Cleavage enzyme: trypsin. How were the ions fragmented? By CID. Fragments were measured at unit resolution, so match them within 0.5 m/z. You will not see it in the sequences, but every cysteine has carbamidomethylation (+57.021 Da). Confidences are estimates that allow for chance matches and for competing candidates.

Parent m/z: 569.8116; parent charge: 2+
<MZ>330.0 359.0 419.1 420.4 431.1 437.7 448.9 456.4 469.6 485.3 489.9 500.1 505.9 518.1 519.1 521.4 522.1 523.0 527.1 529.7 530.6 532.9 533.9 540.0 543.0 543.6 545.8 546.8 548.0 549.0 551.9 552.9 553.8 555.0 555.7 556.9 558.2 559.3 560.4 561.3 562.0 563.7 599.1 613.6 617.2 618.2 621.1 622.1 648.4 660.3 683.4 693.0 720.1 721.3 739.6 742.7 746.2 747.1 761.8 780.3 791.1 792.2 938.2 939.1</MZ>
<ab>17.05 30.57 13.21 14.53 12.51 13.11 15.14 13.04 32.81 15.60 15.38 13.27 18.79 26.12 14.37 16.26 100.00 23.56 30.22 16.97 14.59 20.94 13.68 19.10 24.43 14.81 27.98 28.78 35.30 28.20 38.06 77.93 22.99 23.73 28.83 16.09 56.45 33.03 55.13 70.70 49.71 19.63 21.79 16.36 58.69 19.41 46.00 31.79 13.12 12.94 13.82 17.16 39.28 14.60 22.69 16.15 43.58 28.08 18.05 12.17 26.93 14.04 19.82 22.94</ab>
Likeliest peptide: LSFAVVYPDK
Confidence in the match: 99%
Also possible: none found
Chemical formula: C55H83N11O15
Error: +1.4 ppm
Share of listed intensity explained: 32%
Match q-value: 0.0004
Observed mass: 1137.609 Da
Order not fixed by the main ion series: L1-S2, F3-A4, P8-K10
Fragment ions:
330.0  b3-H2O
359.0  y3
419.1  b4
469.6  y8++
500.1  b5-H2O
518.1  b5
522.1  y4
523.0  y4 13C
560.4  prec-H2O++
599.1  b6-H2O
617.2  b6
618.2  b6 13C
621.1  y5
720.1  y6
721.3  y6 13C
780.3  b7
938.2  y8